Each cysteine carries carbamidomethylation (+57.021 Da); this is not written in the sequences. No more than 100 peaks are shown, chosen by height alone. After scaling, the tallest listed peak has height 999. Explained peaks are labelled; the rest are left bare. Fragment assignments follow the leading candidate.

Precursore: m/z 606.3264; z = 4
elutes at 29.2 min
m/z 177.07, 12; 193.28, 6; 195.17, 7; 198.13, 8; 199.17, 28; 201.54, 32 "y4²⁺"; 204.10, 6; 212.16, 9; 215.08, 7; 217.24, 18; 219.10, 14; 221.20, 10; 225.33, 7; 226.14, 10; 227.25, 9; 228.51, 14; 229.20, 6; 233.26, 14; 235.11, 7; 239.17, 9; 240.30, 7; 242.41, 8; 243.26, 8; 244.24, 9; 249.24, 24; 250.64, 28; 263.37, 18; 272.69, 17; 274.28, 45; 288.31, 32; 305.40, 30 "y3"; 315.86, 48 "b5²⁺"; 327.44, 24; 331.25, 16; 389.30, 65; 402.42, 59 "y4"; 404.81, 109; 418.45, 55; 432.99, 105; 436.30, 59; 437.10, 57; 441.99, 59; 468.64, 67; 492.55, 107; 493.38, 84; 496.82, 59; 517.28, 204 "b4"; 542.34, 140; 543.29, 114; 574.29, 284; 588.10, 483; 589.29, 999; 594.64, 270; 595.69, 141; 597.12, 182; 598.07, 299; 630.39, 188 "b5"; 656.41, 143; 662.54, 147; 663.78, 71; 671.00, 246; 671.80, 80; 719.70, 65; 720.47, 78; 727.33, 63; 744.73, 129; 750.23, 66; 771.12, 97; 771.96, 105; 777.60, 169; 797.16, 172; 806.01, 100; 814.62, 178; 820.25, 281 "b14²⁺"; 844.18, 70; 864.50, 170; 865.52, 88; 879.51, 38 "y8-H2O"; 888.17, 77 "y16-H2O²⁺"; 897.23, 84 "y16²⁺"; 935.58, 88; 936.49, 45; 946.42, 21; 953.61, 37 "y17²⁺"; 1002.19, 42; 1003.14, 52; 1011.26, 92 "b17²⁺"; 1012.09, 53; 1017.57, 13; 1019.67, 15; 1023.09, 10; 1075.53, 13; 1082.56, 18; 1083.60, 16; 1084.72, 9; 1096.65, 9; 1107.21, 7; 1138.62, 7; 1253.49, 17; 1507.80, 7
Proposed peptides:
  M(+15.99)QKLLHQQTDKASLPERPSAK (90%)
Modifications: oxidation on M1
Theoretical neutral mass: 2421.2798 Da
Cleavages seen: 5 of 20
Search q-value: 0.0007
Observed mass: 2421.276 Da
Order not shown by the fragments: M1-L4, H6-L14, P15-R17, S19-K21

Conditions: In terms of species, the sample is from Xenopus laevis. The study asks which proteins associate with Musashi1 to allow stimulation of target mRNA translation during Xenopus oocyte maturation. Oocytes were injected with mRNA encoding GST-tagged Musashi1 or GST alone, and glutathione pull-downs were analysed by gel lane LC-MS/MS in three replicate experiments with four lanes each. Conditions of this sample: material: oocytes; extract: glutathione pull-down, in-gel tryptic digest. The digestion used trypsin. Instrument | LTQ Orbitrap Velos. The fragment scans are low resolution (about ±0.5 m/z).